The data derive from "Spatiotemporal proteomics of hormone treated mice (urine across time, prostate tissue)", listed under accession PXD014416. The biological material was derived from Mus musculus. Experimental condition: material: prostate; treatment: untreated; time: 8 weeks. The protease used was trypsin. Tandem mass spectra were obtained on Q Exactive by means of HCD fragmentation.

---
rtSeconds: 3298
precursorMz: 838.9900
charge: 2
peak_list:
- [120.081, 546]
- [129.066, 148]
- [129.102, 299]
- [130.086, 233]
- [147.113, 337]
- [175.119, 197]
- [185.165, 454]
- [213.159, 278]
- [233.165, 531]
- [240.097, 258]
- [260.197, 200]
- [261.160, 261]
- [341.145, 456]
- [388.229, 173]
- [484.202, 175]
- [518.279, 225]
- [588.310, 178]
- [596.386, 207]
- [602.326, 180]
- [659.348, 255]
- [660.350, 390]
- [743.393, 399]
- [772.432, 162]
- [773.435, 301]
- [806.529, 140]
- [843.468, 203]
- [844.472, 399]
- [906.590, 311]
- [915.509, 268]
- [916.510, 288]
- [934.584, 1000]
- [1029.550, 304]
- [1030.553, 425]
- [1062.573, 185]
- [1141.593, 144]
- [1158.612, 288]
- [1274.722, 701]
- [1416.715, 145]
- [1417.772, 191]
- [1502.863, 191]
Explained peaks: 147.113 (y1 +K), 260.197 (y2 +L), 518.279 (y4 +DE(+14.02)), 743.393 (y6 +PQ), 213.159 (b2 +VI), 596.386 (b5 +LNR), 806.529 (b7 +PL), 934.584 (b8 +Q), 1274.722 (b11 +PQD), 1417.772 (b12 +E(+14.02)), 129.102 (y1-18), 130.086 (y1-17), 185.165 (a2), 906.590 (a8), 341.145 (internal PQD), 484.202 (internal PQDE(+14.02))
Peptide: VILNRPLQPQDE(+14.02)LK
Confidence: high, 90%
Mods: methylation on E12 | Molecular formula: C75H129N21O22 | Monoisotopic mass: 1675.9621 Da | Precursor error: +2.0 ppm | Share of listed intensity explained: 47% | From protein: Protein-glutamine gamma-glutamyltransferase 4 (Tgm4, Q8BZH1) | Location: 45-58 | Order not fixed by the main ion series: V1-I2, L3-R5, P6-L7, P9-Q10